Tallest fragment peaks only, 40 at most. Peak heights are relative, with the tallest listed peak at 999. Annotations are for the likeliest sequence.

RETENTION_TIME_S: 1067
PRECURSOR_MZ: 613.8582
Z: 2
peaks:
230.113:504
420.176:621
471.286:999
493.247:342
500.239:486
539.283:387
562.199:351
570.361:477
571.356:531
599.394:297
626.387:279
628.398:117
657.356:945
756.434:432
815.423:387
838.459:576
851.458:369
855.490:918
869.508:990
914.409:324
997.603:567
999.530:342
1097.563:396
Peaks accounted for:
ion	m/z
y5	570.361
y8	869.508
y9	997.603
b2	230.113
b6	657.356
b8	855.490
b8-17	838.459
Interpretation: TQKDAIVVPQK
How sure: almost certain
Error: -1.0 ppm; Share of listed intensity explained: 43%; Cleavages seen: 4 of 10; Protein match: Membrane fusion protein, multidrug efflux system (SAMN05444388_10899, A0A1M5RCP3); Protein positions: 293-303

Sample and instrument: The sample derives from Flavobacterium johnsoniae. Recorded for this sample: medium: CYE medium. Peptides were generated by digestion with trypsin. Measurements were performed with timsTOF Pro as the instrument.